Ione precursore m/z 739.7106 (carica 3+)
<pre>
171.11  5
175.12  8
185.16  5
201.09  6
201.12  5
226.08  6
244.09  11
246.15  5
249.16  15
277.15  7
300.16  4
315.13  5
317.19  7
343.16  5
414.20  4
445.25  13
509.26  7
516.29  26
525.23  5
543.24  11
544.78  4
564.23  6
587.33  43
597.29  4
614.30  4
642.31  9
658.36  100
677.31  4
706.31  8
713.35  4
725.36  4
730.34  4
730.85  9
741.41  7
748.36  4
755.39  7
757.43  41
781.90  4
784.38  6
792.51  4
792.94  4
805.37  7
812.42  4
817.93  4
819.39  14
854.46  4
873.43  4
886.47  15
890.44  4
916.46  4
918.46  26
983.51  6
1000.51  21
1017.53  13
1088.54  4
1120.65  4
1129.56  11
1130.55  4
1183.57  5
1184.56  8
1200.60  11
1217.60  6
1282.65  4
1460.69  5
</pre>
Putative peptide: LYGDDIAAVVAENEVAAAQAAR (confident)
PTMs: none
Calculated monoisotopic mass: 2216.1073 Da
Mass error: +1.2 ppm
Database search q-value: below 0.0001
Protein match: Aldehyde oxidase and xanthine dehydrogenase, molybdopterin binding domain protein (CLOSTASPAR_04237, C0D4P2)
Protein's organism: [Clostridium] asparagiforme
Measured neutral mass: 2216.110 Da
Residues whose order the peaks leave open: L1-Y2, G3-D5
Assignments: [(658.36, "y7"), (587.33, "y6"), (757.43, "y8"), (918.46, "b9"), (516.29, "y5"), (1000.51, "y10"), (249.16, "a2"), (886.47, "y9"), (819.39, "b8"), (445.25, "y4"), (1017.53, "b10"), (1200.60, "y12"), (1129.56, "y11"), (244.09, "internal-EN"), (175.12, "y1"), (317.19, "y3"), (277.15, "b2"), (1217.60, "b12"), (564.23, "b5"), (226.08, "internal-EN-18"), (201.09, "internal-AE"), (1460.69, "b14"), (171.11, "internal-AV"), (246.15, "y2"), (343.16, "internal-NEV"), (315.13, "internal-AEN"), (1183.57, "y12-17"), (300.16, "internal-DIA"), (677.31, "b6"), (730.34, "b7-18"), (748.36, "b7"), (414.20, "internal-VAEN")]

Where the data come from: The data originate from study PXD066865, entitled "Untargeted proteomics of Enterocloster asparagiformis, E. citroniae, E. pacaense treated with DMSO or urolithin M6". Recorded for this sample: material: cell lysate; treatment: vehicle (DMSO); time: 4 h. Enzyme used for proteolysis: trypsin. MS instrument: Orbitrap Fusion.